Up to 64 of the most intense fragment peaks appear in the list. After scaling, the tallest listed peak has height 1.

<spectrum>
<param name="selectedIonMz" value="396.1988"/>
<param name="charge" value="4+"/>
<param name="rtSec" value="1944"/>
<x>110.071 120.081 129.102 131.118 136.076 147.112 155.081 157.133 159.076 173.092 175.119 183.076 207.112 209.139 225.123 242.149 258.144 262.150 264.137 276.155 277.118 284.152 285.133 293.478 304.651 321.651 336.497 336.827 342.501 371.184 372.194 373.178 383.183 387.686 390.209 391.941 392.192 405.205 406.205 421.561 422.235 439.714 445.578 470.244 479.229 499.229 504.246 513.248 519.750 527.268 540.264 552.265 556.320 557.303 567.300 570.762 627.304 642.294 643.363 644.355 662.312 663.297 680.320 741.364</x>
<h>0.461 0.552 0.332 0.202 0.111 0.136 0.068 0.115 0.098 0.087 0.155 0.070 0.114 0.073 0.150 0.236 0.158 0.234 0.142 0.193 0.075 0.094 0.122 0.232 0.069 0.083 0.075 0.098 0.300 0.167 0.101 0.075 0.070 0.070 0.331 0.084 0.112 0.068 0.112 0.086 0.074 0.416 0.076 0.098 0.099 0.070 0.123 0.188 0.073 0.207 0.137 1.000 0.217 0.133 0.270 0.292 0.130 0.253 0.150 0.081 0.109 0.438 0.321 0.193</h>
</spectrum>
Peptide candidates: {"KEALDFHVDHQSR": 0.99}
Cleavages seen: 11 of 12
Measured neutral mass: 1580.766 Da
Residues whose order the peaks leave open: K1-E2
Fragment ions: 120.081 Imm-F, 110.071 Imm-H, 439.714 y7²⁺, 390.209 y3, 342.501 y8³⁺, 570.762 y9²⁺, 642.294 y5, 262.150 y2, 293.478 y7³⁺, 527.268 y4, 741.364 y6, 513.248 y8²⁺, 371.184 y6²⁺, 258.144 b2, 175.119 y1, 264.137 y4²⁺, 540.264 b5-NH3, 627.304 y10²⁺, 504.246 y8-H2O²⁺, 285.133 int. FH, 392.192 precursor-NH3⁴⁺+i, 372.194 y3-H2O, 391.941 precursor-NH3⁴⁺, 321.651 y5²⁺, 373.178 y3-NH3, 519.750 b9-NH3²⁺, 499.229 int. DFHV

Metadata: Biological source: Homo sapiens. Enzyme used for proteolysis: trypsin. Acquired with HCD fragmentation.